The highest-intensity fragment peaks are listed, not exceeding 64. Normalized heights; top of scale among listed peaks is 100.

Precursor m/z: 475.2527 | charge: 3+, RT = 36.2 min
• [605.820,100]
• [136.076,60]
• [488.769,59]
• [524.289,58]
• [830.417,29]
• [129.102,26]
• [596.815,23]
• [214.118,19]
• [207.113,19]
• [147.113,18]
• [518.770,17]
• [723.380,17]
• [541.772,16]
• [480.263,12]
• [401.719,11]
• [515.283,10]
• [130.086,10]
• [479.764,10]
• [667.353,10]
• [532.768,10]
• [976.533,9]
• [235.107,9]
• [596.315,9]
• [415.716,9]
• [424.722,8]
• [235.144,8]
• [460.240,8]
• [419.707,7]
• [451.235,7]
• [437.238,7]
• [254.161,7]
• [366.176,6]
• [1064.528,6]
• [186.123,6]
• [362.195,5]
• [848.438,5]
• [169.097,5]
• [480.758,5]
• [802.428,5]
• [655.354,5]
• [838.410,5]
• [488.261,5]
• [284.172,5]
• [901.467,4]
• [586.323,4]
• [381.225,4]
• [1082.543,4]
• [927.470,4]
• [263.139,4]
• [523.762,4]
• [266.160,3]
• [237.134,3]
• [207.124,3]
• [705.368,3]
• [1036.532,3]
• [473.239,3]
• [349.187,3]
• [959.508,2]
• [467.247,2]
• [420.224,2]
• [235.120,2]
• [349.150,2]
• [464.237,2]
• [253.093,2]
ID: GGVYAPRPSTGPHK 99%
Calculated mass: 1422.7368 Da
Mass error: -0.4 ppm
Share of listed intensity explained: 73%
Cleavages seen: 8 of 13
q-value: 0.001
Species: Trichoplusia ni
Precursor neutral mass: 1422.736 Da
Termini: one end was not made by the enzyme
Assignments:
129.102  y1-H2O
130.086  y1-NH3
136.076  immonium Y
147.113  y1
169.097  internal AP
186.123  a3
207.113  internal YA-CO
207.124  internal PH-CO
214.118  b3
235.107  internal YA
235.120  internal PH
235.144  internal VY-CO
254.161  internal PR
263.139  internal VY
266.160  y2-H2O
284.172  y2
362.195  y7²⁺
381.225  y3
437.238  y12³⁺
479.764  y9-H2O²⁺
480.263  y9-H2O²⁺+i
488.261  internal YAPR
488.769  y9²⁺
515.283  y10-H2O²⁺
524.289  y10²⁺
596.315  internal PRPSTG
596.815  y11-H2O²⁺
605.820  y11²⁺
655.354  y12²⁺
705.368  y7-H2O
723.380  y7
959.508  y9-NH3
976.533  y9

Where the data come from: Species of origin: Trichoplusia ni. Experimental condition: strain: High Five cells; material: purified recombinant human UBR4/KCMF1/CALM1 complex with copurified insect proteins; extract: HisTrap affinity and size-exclusion purification. Protease for the digest: trypsin. These are HCD spectra acquired on Orbitrap Exploris 480.